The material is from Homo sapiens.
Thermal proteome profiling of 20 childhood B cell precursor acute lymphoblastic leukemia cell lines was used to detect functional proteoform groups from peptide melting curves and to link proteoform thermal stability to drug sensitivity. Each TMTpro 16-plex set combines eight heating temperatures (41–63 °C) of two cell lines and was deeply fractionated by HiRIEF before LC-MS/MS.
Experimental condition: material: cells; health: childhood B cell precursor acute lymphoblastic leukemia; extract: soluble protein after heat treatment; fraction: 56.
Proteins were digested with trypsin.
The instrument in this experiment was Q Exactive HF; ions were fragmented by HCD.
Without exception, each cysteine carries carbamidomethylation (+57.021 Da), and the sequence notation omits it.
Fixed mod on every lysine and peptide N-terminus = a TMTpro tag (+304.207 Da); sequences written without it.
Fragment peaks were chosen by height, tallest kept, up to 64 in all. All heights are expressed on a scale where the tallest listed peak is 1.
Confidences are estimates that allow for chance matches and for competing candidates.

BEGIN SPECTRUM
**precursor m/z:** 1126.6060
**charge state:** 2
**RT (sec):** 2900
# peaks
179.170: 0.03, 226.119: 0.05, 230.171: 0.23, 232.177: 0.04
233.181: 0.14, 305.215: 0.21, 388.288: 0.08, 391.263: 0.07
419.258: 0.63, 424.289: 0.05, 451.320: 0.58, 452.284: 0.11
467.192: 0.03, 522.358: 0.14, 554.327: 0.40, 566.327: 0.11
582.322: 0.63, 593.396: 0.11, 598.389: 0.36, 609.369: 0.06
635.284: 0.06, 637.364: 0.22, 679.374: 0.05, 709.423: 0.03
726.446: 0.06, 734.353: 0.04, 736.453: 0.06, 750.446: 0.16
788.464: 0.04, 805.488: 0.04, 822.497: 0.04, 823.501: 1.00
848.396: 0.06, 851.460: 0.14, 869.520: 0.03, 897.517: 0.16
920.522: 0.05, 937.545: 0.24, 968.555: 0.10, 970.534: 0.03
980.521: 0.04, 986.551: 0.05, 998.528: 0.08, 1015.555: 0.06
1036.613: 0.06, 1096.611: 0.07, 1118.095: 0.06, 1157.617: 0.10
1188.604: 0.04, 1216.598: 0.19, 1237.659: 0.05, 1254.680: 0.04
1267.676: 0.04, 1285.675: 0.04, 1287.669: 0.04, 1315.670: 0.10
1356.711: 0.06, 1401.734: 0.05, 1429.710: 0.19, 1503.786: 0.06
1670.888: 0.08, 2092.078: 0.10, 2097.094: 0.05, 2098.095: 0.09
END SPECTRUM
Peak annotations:
mz,ion
226.119,int(PQ)
305.215,cleaved tag
391.263,a1
419.258,b1
451.320,y1
467.192,int(TFW[Dioxidation])
554.327,a2
582.322,b2
598.389,y2
635.284,int(PATFW[Dioxidation])
679.374,b3
709.423,y3-17
726.446,y3
734.353,int(PATFW[Dioxidation]V)
805.488,y4-18
823.501,y4
851.460,b5
920.522,y5-17
937.545,y5
970.534,a6
980.521,b6-18
998.528,b6
1036.613,y6
1118.095,precursor-17^2
1188.604,a7
1216.598,b7
1237.659,y7-17
1254.680,y7
1287.669,a8
1315.670,b8
1429.710,b9
1670.888,y11
ID: NYPATFW[Dioxidation]VNPQFK - 90%
Formula: C95[13C]14H156N20[15N]4O27
Monoisotopic mass: 2251.1923 Da
Error: +2.3 ppm
Bond coverage: 11 of 12
Protein: Calpain-1 catalytic subunit (CAPN1, P07384)
Position in protein: 386-398
Protein's organism: Homo sapiens
Stretches of unproven order: A4-T5